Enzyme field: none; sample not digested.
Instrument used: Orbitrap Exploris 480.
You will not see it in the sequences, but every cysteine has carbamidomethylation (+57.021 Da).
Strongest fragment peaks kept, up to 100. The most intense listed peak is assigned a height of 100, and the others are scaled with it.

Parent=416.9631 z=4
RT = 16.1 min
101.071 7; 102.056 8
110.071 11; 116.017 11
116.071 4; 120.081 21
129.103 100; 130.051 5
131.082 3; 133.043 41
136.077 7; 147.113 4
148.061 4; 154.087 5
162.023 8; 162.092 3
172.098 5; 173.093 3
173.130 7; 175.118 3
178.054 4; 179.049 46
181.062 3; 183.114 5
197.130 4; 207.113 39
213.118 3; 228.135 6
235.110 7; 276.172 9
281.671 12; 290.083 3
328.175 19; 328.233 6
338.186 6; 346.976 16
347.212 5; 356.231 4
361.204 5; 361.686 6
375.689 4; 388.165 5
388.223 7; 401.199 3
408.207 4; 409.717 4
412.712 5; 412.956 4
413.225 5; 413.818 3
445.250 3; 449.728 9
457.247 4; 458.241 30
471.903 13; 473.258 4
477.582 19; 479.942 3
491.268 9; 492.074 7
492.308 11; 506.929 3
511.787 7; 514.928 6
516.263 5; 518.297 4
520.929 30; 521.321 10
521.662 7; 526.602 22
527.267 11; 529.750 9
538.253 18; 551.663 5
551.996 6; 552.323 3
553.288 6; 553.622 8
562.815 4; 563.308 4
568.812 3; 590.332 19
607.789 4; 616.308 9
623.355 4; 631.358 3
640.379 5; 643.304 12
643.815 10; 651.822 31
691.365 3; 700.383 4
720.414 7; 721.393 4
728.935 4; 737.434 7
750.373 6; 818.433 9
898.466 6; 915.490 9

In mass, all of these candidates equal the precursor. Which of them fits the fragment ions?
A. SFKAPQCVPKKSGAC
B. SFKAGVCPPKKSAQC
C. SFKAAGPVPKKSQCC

SFKAGVCPPKKSAQC, choice B.

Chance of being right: 99%
Annotation: y1 +C 179.049, y7 818.433, y7^2 409.717, y8 +P 915.490, y8^2 458.241, y9^2 +C 538.253, y11^2 +GV 616.308, y12^2 +A 651.822, y13^3 +K 477.582, y14^3 +F 526.602, b2 +SF 235.110, b5 +KAG 491.268, b6 +V 590.332, b7 +C 750.373, b7^2 375.689, y2-NH3 290.083, y7-NH3^2 401.199, y8-NH3 898.466, y8-NH3^2 449.728, y9-NH3^2 529.750, y11-NH3^2 607.789, y12-NH3^2 643.304, b5-H2O 473.258, a2 207.113, p-NH3^4 412.712, internal-AGV 228.135, internal-FKA 347.212, internal-KAGV 356.231, internal-AGVC 388.165, internal-PKKSAQ 640.379, immonium Q 101.071, immonium F 120.081, immonium C(cam) 133.043